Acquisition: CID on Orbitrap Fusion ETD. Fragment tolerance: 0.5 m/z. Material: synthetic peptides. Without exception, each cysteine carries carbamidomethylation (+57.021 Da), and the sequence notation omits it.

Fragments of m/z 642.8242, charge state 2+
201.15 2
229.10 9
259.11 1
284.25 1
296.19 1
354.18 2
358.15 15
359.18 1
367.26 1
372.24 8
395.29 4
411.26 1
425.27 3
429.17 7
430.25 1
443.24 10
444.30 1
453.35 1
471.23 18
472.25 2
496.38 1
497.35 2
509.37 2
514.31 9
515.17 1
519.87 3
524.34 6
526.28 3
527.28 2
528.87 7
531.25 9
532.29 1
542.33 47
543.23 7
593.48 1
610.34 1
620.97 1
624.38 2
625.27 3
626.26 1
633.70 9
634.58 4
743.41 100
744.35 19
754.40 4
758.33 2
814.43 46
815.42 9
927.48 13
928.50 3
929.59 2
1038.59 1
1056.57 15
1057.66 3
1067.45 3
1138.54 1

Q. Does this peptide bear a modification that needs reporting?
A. No, none.

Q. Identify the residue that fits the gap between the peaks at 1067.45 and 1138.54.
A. The interval measures 71.09 and matches alanine (A), residue mass 71.04.

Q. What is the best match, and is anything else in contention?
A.
* VEEIAPDPSEAK | 99%

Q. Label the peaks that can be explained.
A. 229.10 b2, 358.15 b3, 359.18 b3 13C, 372.24 y7++, 443.24 a4, 471.23 b4, 472.25 b4 13C, 514.31 a5 or y5-NH3, 519.87 y10-H2O++, 524.34 b5-H2O, 528.87 y10++, 531.25 y5, 532.29 y5 13C, 542.33 b5, 543.23 b5 13C, 633.70 precursor-H2O++, 743.41 y7, 744.35 y7 13C, 754.40 b7, 814.43 y8, 815.42 y8 13C, 927.48 y9, 928.50 y9 13C, 1056.57 y10, 1057.66 y10 13C, 1067.45 b10, 1138.54 b11

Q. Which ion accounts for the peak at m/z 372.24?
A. Ion: y7++. m/z: 372.24. Corresponds to the last 7 residues (PDPSEAK), charge 2+.

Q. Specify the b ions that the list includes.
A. b2, b3, b4, b5, b7, b10 and b11.